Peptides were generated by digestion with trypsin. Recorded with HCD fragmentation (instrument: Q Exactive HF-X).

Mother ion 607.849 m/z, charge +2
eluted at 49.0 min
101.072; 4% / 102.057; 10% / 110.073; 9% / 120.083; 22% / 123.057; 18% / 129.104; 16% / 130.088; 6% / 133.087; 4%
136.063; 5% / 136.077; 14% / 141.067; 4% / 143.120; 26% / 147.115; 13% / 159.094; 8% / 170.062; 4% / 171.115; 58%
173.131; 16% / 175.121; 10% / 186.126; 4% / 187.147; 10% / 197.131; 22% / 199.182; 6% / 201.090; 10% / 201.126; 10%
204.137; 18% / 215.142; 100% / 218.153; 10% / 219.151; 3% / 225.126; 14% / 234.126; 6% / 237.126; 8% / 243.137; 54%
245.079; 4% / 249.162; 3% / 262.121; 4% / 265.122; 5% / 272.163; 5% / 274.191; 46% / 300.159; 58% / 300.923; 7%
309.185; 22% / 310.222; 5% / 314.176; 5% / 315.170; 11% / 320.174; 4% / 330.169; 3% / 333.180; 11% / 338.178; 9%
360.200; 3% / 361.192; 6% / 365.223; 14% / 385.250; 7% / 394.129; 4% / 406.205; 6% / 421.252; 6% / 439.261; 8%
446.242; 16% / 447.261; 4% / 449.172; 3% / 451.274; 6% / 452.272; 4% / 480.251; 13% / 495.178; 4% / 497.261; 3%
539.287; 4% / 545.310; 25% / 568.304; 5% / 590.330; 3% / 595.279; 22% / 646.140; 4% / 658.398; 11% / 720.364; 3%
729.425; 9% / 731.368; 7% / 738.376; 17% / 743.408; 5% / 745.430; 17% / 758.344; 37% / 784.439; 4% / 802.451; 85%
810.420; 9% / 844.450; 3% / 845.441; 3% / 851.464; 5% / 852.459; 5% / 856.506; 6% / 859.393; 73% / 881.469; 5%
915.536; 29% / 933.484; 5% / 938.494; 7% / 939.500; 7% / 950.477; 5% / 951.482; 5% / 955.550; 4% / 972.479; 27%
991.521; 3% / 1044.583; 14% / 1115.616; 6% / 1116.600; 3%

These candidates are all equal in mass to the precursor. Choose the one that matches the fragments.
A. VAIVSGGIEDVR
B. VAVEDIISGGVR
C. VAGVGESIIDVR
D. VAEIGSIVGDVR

The answer is VAEIGSIVGDVR, option D. Series b and y, matched ions: 5 for A, 5 for B, 5 for C and 12 for D.

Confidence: 99%
Peak identities:
mz,ion
102.057,immonium E
143.120,a(2)
171.115,b(2)
175.121,y(1)
272.163,a(3)
274.191,y(2)
300.159,b(3)
314.176,internal AEI
446.242,y(4)
539.287,b(6)-H2O
545.310,y(5)
658.398,y(6)
745.430,y(7)
784.439,y(8)-H2O
802.451,y(8)
915.536,y(9)
1044.583,y(10)
1115.616,y(11)